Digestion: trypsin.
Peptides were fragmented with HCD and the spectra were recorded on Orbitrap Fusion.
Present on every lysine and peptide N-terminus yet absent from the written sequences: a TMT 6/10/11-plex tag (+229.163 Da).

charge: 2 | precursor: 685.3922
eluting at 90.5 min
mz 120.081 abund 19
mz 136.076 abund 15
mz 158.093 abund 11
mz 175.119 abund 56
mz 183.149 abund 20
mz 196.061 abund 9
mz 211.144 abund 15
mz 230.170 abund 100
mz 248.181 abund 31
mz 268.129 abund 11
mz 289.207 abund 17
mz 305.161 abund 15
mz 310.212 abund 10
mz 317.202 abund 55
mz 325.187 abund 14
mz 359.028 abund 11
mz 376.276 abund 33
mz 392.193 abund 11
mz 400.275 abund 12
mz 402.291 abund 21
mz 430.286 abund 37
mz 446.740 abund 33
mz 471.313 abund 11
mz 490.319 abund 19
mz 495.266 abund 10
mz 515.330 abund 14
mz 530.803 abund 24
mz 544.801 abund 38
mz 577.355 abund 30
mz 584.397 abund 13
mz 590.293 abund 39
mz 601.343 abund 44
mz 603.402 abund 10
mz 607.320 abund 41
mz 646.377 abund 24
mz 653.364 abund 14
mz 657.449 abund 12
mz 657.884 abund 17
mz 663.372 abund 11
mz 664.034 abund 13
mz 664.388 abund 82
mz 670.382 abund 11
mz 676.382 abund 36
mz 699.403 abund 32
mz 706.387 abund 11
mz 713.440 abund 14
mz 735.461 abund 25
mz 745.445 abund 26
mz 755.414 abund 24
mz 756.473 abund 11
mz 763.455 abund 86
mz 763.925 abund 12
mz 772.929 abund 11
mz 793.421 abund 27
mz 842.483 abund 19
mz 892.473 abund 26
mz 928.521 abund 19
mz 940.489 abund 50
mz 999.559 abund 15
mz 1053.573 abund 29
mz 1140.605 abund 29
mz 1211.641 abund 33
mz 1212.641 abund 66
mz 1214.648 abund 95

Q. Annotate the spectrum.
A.
cleaved tag 230.17
b5 763.46
b4 664.39
y1 175.12
b1 317.20
y8 940.49
y5 607.32
y5-NH3 590.29
b2 430.29
parent-H2O++ 676.38
b3 577.36
y9 1053.57
y7 793.42
b5-H2O 745.45
a5 735.46
b4-H2O 646.38
a2 402.29
Imm-F 120.08
a1 289.21
y2-NH3 305.16
y3-NH3 392.19
y1-NH3 158.09
y6 706.39

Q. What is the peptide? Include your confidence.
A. SIFSVPTSFR
Assignment confidence: good, 90%

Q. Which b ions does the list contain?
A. b1, b2, b3, b4 and b5.